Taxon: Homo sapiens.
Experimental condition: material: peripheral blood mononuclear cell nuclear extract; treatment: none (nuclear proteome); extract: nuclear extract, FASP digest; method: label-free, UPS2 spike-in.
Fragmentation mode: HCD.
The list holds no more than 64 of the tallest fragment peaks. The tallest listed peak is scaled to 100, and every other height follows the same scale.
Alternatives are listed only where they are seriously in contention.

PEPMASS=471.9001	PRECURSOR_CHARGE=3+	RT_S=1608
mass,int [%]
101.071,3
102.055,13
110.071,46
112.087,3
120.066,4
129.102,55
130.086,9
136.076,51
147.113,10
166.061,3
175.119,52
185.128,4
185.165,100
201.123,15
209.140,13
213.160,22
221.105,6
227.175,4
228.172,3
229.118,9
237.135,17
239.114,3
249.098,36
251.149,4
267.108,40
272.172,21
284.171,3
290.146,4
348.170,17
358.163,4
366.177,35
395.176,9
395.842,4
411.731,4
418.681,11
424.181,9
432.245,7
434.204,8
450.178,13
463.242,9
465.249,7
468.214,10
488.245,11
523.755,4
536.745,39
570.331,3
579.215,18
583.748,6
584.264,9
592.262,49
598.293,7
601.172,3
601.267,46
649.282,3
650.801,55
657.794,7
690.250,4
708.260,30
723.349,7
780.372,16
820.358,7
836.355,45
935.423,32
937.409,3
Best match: LVEHVKEEC[Carbamidomethyl]DR (very high)
Molecular formula: C58H96N18O21S; Precursor error: +4.7 ppm; Matched intensity: 70%; Taxon: Homo sapiens; Neutral mass: 1412.678 Da; Order not fixed by the main ion series: none
Peak labels: immonium E (102.06) | immonium H (110.07) | immonium R-NH3 (112.09) | y1 (175.12) | a2 (185.17) | internal VE-CO (201.12) | internal HV-CO (209.14) | b2 (213.16) | internal VK (228.17) | internal VE (229.12) | internal HV (237.14) | internal EH-CO (239.11) | internal EH-H2O (249.10) | internal EH (267.11) | y2 (290.15) | y8+++ (358.16) | internal VEH (366.18) | y6++ (418.68) | y10+++ (434.20) | y3 (450.18) | y7++ (468.21) | y8++ (536.75) | y4 (579.22) | y9-H2O++ (592.26) | y9++ (601.27) | y10++ (650.80) | y5-H2O (690.25) | y5 (708.26) | y6 (836.36) | y7 (935.42)